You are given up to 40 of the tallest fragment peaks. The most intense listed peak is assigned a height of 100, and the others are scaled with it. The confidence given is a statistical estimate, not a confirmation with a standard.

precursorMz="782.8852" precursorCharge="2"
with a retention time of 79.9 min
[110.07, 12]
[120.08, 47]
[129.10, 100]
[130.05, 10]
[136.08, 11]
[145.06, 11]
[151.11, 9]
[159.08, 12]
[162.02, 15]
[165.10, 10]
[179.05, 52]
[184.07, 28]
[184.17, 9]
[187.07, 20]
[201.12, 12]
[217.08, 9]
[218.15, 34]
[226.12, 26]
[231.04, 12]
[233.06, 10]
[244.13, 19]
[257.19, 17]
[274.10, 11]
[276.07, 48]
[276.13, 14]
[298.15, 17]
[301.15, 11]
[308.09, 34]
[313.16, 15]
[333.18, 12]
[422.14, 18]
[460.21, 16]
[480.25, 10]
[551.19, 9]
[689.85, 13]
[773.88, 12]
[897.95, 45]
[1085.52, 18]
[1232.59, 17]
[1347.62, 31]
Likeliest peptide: GESEANVREIFDKA (prob. 90%)
Protein's organism: Mus musculus
Peaks accounted for: y2+ at 218.15 | y3+ at 333.18 | y4+ at 480.25 | y12++ at 689.85 | b2+ at 187.07 | b3+ at 274.10 | b10+ at 1085.52 | b11+ at 1232.59 | b12+ at 1347.62 | y2-NH3+ at 201.12 | a2+ at 159.08 | precursor-H2O++ at 773.88 | imm F at 120.08

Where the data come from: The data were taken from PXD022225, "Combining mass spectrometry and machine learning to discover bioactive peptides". Sample: Mus musculus. Digestion: none; peptides measured without protease treatment. Fragmented by HCD.